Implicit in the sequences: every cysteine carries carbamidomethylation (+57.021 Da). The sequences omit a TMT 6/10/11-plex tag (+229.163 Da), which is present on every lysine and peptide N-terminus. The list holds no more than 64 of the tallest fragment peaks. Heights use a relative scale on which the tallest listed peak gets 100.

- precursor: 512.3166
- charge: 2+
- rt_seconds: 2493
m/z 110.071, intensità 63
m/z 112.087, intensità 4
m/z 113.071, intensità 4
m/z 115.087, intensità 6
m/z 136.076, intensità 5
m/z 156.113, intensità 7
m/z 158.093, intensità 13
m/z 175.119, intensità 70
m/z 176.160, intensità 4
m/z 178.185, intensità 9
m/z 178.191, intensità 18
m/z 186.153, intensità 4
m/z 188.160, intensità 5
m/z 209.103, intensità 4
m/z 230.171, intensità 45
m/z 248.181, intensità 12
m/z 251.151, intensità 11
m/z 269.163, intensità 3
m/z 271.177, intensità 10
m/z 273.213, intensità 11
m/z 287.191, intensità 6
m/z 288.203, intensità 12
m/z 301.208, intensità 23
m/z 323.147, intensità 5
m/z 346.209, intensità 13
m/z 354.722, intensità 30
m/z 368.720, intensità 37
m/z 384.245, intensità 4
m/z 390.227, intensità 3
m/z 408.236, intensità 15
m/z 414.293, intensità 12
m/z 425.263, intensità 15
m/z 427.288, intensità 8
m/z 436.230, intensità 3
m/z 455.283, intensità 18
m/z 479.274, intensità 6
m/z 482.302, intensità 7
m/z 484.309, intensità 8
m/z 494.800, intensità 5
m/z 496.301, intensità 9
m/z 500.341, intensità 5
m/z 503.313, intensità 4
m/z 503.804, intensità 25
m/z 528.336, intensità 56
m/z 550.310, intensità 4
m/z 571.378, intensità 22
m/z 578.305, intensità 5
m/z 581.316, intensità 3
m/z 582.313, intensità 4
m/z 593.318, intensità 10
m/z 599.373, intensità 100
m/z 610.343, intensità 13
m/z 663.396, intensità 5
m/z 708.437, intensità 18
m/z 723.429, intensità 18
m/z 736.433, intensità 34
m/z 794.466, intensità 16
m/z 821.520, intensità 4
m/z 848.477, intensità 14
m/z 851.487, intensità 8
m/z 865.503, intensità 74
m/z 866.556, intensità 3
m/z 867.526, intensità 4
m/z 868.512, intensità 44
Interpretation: ALNAHLR [very high]
Mods: only the fixed ones
Formula: C42[13C]4H79N14[15N]O11
Explained intensity: 65%
Bonds covered: 6 of 6
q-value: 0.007
Source protein: Probable D-lactate dehydrogenase, mitochondrial (LDHD, Q86WU2)
Residues: 142-148
Protein's organism: Homo sapiens
Residues the ladder does not order: none
Peak identities:
ion	m/z
b4	599.37
y1	175.12
imm H	110.07
b3	528.34
whole tag	230.17
b5(2+)	368.72
b5	736.43
parent-NH3(2+)	503.80
b1	301.21
a4	571.38
a5	708.44
y6	723.43
y3	425.26
y3-NH3	408.24
y5	610.34
y1-NH3	158.09
b2	414.29
y2	288.20
a1	273.21
internal HL	251.15
y5-NH3	593.32
y2-NH3	271.18
y4	496.30
y4-NH3	479.27
internal NAH	323.15
a3	500.34
imm R-NH3	112.09
parent-H2O(2+)	503.31
internal AH	209.10
internal LNAH	436.23

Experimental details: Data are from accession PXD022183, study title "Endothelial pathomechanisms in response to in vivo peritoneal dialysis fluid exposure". Sample organism: Homo sapiens. The protease used was trypsin. Instrument: Q Exactive (fragmentation by HCD).